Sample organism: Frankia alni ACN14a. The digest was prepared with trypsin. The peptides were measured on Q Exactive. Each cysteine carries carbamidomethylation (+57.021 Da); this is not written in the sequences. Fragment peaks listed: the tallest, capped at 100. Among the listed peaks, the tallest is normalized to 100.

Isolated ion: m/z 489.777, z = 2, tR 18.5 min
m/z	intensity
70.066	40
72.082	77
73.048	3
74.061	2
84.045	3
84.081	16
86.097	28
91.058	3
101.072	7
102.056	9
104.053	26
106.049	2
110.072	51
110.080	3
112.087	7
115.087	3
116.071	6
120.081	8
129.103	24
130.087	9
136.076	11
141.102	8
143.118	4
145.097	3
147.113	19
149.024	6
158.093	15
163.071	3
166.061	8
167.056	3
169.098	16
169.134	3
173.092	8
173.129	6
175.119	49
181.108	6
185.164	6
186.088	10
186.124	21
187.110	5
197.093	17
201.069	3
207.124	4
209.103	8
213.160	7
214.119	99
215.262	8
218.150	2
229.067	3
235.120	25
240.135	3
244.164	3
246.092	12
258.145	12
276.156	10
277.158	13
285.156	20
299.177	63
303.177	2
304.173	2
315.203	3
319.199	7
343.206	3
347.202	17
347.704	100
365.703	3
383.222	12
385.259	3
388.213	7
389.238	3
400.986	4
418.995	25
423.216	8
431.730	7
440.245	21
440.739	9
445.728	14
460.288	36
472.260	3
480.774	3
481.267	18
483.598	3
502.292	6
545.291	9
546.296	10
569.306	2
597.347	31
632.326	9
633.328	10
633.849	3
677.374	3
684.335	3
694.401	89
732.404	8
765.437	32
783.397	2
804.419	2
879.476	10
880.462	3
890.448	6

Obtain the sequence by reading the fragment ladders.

Taking the precursor at m/z 489.777 with its charge of 2+, we get a neutral mass of 977.539 Da.

y ions in order from the C-terminus, measured from water plus a proton (19.018):
y1 175.119: +156.101 = R
y3 347.202: +172.083 = maybe A + T; order not shown
y4 460.288: +113.086 = L/I
y5 597.347: +137.059 = H
y6 694.401: +97.054 = P
y7 765.437: +71.036 = A
y8 879.476: +114.039 = N
Last y ion to whole peptide (MH+): 99.07 = V

b ladder, read from the N-terminal end, beginning with a proton (1.007):
b2 214.119: +213.112 = maybe G + R, or N + V; order not shown
b3 285.156: +71.037 = A

Partial sequence: VNAPHL[gap 172.083]R. L is written for L/I.

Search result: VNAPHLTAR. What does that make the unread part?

TA weighs 172.085, for the gap of 172.083.
The peptide's calculated mass is 977.541 Da.

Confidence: 0.99
Interpreted peaks: {"y6^2": 347.70, "b2": 214.12, "y6": 694.40, "imm. V": 72.08, "y5^2": 299.18, "imm. H": 110.07, "y1": 175.12, "imm. P": 70.07, "y4": 460.29, "y7": 765.44, "y5": 597.35, "imm. L/I": 86.10, "internal-PH": 235.12, "y8^2": 440.25, "a2": 186.12, "b3": 285.16, "prec-NH3^2": 481.27, "b2-NH3": 197.09, "y3": 347.20, "internal-AP": 169.10, "y1-NH3": 158.09, "y7^2": 383.22, "y8": 879.48, "internal-NA": 186.09, "internal-AP-CO": 141.10, "internal-TA": 173.09, "imm. R-NH3": 112.09, "y8-NH3^2": 431.73, "internal-PH-CO": 207.12, "y6-NH3": 677.37, "prec-H2O^2": 480.77, "internal-TA-CO": 145.10, "imm. T": 74.06}